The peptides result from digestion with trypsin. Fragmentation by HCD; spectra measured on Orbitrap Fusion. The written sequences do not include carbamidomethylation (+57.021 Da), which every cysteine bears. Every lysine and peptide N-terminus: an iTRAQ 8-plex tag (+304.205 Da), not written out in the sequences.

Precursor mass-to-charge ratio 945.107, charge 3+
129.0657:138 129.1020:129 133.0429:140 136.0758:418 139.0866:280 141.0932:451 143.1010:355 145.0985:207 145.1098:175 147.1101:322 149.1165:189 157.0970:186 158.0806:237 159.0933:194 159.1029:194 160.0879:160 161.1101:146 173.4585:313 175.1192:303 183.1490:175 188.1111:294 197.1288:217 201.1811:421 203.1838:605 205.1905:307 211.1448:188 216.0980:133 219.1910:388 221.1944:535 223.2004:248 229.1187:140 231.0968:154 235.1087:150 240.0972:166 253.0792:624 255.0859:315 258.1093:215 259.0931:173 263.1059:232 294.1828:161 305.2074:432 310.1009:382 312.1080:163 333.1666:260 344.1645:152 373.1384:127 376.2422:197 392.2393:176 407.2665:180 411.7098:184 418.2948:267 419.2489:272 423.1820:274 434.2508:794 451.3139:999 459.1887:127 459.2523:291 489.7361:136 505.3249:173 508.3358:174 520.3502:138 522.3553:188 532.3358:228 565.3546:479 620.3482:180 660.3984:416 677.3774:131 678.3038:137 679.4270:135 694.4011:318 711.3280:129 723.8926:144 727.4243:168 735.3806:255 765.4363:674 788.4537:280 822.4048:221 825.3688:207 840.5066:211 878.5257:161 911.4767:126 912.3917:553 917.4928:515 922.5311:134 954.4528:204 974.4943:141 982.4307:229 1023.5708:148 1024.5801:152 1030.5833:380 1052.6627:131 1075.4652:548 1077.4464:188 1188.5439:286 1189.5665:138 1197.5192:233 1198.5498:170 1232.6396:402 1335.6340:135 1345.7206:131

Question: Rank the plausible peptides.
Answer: SLDDSCSQLTSFLYSFCQQSR, probability 99%

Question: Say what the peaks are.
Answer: y1 = 175.1192; y5 = 678.3038; y6 = 825.3688; y7 = 912.3917; y8 = 1075.4652; y9 = 1188.5439; y10 = 1335.6340; b1 = 392.2393; b2 = 505.3249; b3 = 620.3482; b4 = 735.3806; b5 = 822.4048; b6 = 982.4307; b8 = 1197.5192; imm(C(cam)) = 133.0429; imm(Y) = 136.0758